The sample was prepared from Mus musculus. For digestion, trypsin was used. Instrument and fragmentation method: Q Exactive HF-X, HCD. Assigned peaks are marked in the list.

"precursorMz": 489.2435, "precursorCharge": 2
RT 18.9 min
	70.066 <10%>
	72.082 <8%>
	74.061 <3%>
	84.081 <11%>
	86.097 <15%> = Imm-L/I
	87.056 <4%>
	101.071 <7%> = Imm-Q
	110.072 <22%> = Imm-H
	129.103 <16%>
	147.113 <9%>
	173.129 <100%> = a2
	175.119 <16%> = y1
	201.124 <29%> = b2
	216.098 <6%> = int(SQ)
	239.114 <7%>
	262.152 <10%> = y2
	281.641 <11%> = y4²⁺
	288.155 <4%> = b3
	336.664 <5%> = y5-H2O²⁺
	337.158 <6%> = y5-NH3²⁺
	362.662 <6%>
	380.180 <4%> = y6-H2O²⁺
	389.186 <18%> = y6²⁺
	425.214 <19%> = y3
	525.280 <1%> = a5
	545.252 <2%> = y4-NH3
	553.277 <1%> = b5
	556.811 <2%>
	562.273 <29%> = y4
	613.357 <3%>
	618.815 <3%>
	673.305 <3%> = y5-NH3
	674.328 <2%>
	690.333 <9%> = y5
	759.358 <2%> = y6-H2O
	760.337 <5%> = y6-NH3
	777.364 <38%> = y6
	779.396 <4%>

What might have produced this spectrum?
SLSQHYSR
Probability: 0.99

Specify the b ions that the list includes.
b2, b3 and b5.

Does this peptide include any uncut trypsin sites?
Zero.